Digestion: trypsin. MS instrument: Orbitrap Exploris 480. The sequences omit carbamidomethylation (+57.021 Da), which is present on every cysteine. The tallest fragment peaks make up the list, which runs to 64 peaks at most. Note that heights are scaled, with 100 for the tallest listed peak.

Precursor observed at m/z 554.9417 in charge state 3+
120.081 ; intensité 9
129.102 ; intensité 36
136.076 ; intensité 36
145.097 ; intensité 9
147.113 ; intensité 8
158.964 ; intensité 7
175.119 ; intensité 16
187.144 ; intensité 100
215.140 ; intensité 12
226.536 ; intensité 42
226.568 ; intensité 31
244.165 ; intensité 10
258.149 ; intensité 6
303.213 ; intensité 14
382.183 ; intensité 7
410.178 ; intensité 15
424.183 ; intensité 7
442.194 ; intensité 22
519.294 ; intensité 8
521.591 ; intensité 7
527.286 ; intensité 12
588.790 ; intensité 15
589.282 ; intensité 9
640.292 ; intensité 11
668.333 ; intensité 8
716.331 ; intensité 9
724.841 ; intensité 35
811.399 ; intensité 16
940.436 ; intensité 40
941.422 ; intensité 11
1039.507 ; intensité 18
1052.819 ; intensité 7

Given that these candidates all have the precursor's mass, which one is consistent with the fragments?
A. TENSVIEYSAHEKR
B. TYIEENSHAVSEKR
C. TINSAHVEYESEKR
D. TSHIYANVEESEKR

Option C. For the b and y ions, the match counts are 2 for A, 3 for B, 9 for C and 3 for D.

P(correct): 99%
Peak annotations: 136.076 imm. Y, 175.119 y1, 187.144 a2, 215.140 b2, 303.213 y2, 410.178 int NSAH, 519.294 y4, 588.790 y9^2, 716.331 y12-NH3^2, 724.841 y12^2, 811.399 y6, 940.436 y7, 1039.507 y8